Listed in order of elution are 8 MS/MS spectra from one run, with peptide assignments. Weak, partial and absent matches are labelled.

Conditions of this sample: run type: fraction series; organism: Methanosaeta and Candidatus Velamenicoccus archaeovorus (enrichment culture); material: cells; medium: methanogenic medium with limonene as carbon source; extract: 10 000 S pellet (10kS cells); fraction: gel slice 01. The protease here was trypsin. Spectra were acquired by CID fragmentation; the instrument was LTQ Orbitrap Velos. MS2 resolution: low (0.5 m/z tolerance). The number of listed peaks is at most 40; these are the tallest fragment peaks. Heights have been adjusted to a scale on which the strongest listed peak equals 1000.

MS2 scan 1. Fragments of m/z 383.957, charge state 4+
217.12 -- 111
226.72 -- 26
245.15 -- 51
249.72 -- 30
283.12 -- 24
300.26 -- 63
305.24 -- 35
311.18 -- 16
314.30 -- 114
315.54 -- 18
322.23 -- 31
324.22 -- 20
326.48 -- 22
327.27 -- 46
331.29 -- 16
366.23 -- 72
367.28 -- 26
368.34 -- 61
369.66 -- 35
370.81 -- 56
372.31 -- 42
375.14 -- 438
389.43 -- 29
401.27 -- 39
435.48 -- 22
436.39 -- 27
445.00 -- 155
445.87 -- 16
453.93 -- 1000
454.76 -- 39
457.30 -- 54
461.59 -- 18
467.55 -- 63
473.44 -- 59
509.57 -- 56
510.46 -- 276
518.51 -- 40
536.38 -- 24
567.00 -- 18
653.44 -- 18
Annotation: y7++ (453.93) | y7-H2O++ (445.00) | b5++ (314.30) | b3+ (401.27) | y2+ (322.23) | y6++ (389.43) | y4+ (536.38)
Peptide: N[+0.9840]REPEEIKTIFR (0.95)
Chemical formula: C67H109N19O22; Backbone bonds with an ion: 5 of 11; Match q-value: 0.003

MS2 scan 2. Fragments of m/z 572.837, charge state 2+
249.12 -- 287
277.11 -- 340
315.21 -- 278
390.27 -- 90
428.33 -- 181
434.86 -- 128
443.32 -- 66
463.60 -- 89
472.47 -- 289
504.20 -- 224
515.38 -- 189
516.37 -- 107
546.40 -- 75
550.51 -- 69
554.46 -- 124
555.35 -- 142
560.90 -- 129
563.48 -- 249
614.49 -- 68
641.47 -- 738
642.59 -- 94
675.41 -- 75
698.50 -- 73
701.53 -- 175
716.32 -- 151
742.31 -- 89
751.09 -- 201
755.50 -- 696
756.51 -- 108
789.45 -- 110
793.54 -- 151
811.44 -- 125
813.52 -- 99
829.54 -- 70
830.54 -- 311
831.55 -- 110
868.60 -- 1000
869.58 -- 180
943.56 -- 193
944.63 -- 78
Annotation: y8+ (830.54) | y9++ (472.47) | y3+ (315.21) | prec-H2O++ (563.48) | y9+ (943.56) | y5+ (515.38) | y4+ (428.33) | y7+ (701.53) | b7+ (716.32) | b8-H2O+ (811.44) | y8+ isotope (831.55) | y8-NH3+ (813.52) | y9+ isotope (944.63) | b7-H2O+ (698.50) | b8+ (829.54) | y6+ (614.49) | b4+ (443.32)
Peptide: SLIESVSIPAK via the M+1 peak (0.99)
Chemical formula: C51H90N12O17; Backbone bonds with an ion: 7 of 10

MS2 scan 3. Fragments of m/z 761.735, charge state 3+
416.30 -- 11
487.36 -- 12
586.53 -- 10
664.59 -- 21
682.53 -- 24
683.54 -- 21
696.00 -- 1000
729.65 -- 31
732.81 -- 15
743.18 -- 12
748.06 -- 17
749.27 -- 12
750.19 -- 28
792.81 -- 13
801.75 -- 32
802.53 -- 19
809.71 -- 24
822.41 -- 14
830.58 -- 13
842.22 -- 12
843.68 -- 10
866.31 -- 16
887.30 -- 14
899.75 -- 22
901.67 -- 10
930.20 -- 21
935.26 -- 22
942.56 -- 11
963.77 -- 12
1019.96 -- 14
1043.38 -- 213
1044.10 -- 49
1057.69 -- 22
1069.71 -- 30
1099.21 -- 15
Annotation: y15++ (801.75) | b7+ (682.53)
Peptide: APTITVVSPNN[+0.9840]GTEEWVAGLVK (0.65); else APTITVVSPN[+0.9840]NGTEEWVAGLVK (0.10)
The fragments leave the site open.

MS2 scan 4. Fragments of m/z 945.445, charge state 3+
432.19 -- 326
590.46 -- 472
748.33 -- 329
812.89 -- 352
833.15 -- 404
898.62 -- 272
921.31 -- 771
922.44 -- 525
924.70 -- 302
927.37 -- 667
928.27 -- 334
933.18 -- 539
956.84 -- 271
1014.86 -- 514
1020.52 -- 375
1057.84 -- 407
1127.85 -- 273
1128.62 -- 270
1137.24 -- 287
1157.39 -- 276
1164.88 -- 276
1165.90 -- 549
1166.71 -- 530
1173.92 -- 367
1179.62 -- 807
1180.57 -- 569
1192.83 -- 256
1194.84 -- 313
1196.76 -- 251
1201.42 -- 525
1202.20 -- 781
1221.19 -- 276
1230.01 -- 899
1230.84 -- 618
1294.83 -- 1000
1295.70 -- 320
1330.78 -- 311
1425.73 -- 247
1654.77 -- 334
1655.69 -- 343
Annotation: y11+ (1179.62) | y11+ isotope (1180.57) | b22++ (1201.42) | y11++ (590.46) | y21++ (1173.92) | b15+ isotope (1655.69) | b15+ (1654.77) | y4+ (432.19) | y8+ (924.70) | b21++ (1137.24) | y21-H2O++ or y21-NH3++ (1164.88) | b21-H2O++ (1127.85) | y17-H2O++ or y17-NH3++ (956.84) | b22-H2O++ (1192.83) | b11+ (1196.76) | y13+ (1425.73)
Peptide: GIMSVGEETYEVIDMPGTYSLEPTSK via the M+1 peak (0.90)
Chemical formula: C123H193N27O45S2; Backbone bonds with an ion: 7 of 25; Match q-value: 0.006

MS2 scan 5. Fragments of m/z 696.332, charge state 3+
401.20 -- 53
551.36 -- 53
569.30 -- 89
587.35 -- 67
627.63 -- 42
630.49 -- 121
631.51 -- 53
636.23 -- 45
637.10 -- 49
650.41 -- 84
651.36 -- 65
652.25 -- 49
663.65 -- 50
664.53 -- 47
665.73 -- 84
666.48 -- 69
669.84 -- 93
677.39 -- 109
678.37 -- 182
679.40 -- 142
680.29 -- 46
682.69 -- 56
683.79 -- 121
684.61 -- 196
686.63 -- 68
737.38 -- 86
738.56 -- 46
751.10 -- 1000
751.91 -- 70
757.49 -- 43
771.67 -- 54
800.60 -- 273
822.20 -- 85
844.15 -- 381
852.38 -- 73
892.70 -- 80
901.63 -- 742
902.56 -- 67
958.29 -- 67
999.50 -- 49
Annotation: y13++ (751.10) | y16++ (901.63) | y15++ (844.15) | y14++ (800.60) | y10++ (630.49) | b6-H2O+ (569.30) | y6+ (737.38) | y11++ (665.73) | y5+ (650.41) | y7+ (852.38) | b6+ (587.35) | b4+ (401.20) | y8+ (999.50) | y6+ isotope (738.56) | b8+ (757.49)
Peptide: N[+0.9840]GLDSVIGAMEFDSPQHLR (0.90)
Chemical formula: C89H139N25O31S; Backbone bonds with an ion: 10 of 18; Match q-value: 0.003

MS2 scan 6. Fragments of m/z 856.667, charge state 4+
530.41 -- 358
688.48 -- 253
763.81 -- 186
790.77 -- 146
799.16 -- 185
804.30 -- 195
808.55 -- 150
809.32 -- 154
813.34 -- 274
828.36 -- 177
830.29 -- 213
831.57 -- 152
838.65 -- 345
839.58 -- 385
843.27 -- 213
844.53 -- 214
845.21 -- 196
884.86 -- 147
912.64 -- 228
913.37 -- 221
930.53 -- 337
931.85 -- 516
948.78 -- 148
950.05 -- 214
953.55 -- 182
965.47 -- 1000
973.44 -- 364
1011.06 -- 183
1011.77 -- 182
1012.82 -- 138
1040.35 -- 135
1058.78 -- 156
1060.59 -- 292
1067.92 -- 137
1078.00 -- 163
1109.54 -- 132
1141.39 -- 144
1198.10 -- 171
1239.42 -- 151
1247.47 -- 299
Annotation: y4+ (530.41) | y8+ (930.53) | b23++ (1247.47) | y6+ (688.48) | b16++ (828.36) | b20-H2O++ (1058.78) | y16++ (948.78) | y15++ (884.86) | b21++ (1141.39) | b20++ (1067.92)
Peptide: SSSLLEDSYGNVFAGKYESVFLVNQGTPEER via the M+1 peak (0.75); else SSSLLEDSYGN[+0.9840]VFAGKYESVFLVNQGTPEER (0.05)
Either deamidation, or the instrument picked a heavier isotope.

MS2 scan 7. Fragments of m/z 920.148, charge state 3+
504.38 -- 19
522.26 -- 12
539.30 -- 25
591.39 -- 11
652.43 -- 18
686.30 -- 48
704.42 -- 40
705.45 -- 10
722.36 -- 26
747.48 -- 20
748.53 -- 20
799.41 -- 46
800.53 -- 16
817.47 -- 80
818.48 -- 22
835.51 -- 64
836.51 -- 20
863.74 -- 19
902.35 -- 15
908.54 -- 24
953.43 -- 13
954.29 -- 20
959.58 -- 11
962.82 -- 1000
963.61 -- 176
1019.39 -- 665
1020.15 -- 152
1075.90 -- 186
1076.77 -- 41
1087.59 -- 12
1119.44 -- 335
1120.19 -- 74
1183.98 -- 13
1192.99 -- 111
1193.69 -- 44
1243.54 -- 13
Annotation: y17++ (962.82) | y18++ (1019.39) | y20++ (1119.44) | y19++ (1075.90) | y21++ (1192.99) | b8-H2O+ (817.47) | b8+ (835.51) | b7-H2O+ (704.42) | b7+ (722.36) | b8-H2O+ isotope (818.48) | y6+ (747.48) | b8+ isotope (836.51) | b7-H2O+ isotope (705.45)
Peptide: SDATFSILPTPVITIDKPN[+0.9840]GSEIWR (0.80)

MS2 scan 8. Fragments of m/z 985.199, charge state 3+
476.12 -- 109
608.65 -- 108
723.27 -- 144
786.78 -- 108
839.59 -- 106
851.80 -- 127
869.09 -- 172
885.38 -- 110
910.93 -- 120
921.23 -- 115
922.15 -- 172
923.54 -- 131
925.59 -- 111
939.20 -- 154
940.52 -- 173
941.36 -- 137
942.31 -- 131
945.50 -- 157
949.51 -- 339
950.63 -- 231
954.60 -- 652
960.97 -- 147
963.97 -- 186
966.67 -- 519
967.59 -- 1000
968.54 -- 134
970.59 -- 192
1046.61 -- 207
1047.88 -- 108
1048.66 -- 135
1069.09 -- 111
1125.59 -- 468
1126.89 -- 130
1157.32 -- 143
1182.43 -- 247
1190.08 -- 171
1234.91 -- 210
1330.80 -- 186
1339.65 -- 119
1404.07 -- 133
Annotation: b19++ (954.60) | b22++ (1125.59) | b23++ (1182.43) | y23++ or b13+ (1234.91) | y9+ (1046.61) | b26-H2O++ (1330.80) | y8+ (945.50) | b11+ (1048.66) | b26++ (1339.65) | b21++ (1069.09) | y4+ (476.12)
Peptide: LGAN[+0.9840]EAPPAIISVFLGDQLTQILDTVEK (0.45)